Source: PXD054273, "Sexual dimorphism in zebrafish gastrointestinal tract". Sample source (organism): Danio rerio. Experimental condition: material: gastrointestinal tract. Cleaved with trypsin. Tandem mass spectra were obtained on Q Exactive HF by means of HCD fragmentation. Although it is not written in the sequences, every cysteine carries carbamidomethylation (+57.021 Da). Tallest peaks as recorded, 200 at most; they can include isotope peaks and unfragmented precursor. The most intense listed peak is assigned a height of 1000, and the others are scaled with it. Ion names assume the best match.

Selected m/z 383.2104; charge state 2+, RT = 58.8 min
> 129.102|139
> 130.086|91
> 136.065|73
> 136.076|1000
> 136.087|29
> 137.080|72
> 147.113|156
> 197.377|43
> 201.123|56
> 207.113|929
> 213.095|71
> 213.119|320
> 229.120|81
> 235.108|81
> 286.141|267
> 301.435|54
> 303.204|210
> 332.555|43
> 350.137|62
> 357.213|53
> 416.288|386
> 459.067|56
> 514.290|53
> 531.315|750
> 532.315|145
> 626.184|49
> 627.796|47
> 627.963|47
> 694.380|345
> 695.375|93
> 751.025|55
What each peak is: 147.113 [y1], 303.204 [y3], 416.288 [y4], 531.315 [y5], 694.380 [y6], 235.108 [b2], 350.137 [b3], 129.102 [y1-H2O], 130.086 [y1-NH3], 514.290 [y5-NH3], 207.113 [a2], 201.123 [int. DL-CO], 229.120 [int. DL], 286.141 [int. DLG], 136.076 [imm. Y], 137.080 [imm. Y isotope], 532.315 [y5 isotope]
First choice: AYDLGVK
Confidence in the match: 99%
Other candidates: n/a
Modified residues: none
Formula: C35H56N8O11
Mass error: -0.8 ppm
Bonds covered: 5 of 6
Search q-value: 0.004
Protein match: Carboxypeptidase B (cpb1, F1QJN9)
Protein positions: 365-371
Organism: Danio rerio
Measured neutral mass: 764.406 Da
Cleavage: one end was not made by the enzyme
Residues the ladder does not order: G5-V6